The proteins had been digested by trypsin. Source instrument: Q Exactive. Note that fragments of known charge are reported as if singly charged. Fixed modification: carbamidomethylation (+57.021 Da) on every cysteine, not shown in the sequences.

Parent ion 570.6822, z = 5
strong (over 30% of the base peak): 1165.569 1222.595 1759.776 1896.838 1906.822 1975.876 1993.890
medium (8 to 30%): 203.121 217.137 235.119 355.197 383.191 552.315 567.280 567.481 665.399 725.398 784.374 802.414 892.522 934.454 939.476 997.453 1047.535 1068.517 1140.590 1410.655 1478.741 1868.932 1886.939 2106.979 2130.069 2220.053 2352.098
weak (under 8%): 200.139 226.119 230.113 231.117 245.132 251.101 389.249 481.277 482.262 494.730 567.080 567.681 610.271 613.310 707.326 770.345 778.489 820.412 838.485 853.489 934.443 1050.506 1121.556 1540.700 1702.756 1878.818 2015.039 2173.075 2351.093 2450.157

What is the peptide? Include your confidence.
QTGLVMLLPHGYEGMGPEHSSARPER
Confidence: 0.99

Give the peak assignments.
y18: 1993.890
y17: 1896.838
y11: 1222.595
y16: 1759.776
y10: 1165.569
y18-H2O: 1975.876
y8: 939.476
y18^2: 997.453
y19: 2106.979
y13: 1410.655
y20: 2220.053
b14-H2O: 1478.741
b7-H2O: 725.398
b4-NH3: 383.191
y9: 1068.517
internal-PH: 235.119
y7: 802.414
p-NH3^5 13C: 567.481
y21^3: 784.374
internal-ML-CO: 217.137
internal-VM-CO: 203.121
p-NH3^5: 567.280
p-NH3^5 13C2: 567.681
b5-NH3: 482.262
internal-ML: 245.132
y15: 1702.756
b8-H2O: 838.485
y9-H2O: 1050.506
b5-H2O: 481.277
y21: 2351.093
y14^2: 770.345
internal-VM: 231.117
p-H2O^5: 567.080
y22: 2450.157
b2: 230.113
y17-H2O: 1878.818

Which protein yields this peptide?
2-oxoglutarate dehydrogenase complex component E1 (NEMVEDRAFT_v1g189628, A7SGK7), residues 705 to 730.

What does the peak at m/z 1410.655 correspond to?
At m/z 1410.655: y13, corresponding to the last 13 residues (GMGPEHSSARPER), charge 1+.

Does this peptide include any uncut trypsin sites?
None.

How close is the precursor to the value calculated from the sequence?
m/z (calc) = 570.6822; error = -0.1 ppm.